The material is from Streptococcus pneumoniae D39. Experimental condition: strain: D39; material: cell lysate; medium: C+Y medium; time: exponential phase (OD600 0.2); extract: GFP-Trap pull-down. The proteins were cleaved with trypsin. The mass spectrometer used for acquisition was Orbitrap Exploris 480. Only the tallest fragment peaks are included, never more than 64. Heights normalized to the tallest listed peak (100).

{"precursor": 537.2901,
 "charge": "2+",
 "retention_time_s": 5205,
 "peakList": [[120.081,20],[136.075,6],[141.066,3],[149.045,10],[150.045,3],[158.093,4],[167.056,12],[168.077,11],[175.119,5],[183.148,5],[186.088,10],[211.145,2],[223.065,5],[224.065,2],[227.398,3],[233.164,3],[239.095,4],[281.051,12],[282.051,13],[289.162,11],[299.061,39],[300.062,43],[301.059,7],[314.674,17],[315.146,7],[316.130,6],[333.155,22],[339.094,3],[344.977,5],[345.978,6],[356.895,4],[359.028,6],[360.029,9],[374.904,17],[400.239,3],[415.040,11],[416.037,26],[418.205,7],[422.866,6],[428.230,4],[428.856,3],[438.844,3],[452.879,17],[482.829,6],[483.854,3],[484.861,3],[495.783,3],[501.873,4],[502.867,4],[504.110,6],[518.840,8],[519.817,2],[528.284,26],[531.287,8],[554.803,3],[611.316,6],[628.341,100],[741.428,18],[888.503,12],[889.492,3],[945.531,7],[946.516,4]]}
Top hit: QGFLPIENR [50%]; alternatively QGFLPLENR [50%]
Neutral mass: 1072.566 Da
What each peak is (first sequence):
ion	m/z
y1	175.12
y2	289.16
y3	418.21
y4	531.29
y5	628.34
y5 2+	314.67
y6	741.43
y7	888.50
y8	945.53
b2	186.09
b3	333.16
y5-NH3	611.32
b2-H2O	168.08
b3-H2O	315.15
b3-NH3	316.13
b4-H2O	428.23
a2	158.09
parent-H2O 2+	528.28
int. LP-CO	183.15
int. LP	211.15
immonium F	120.08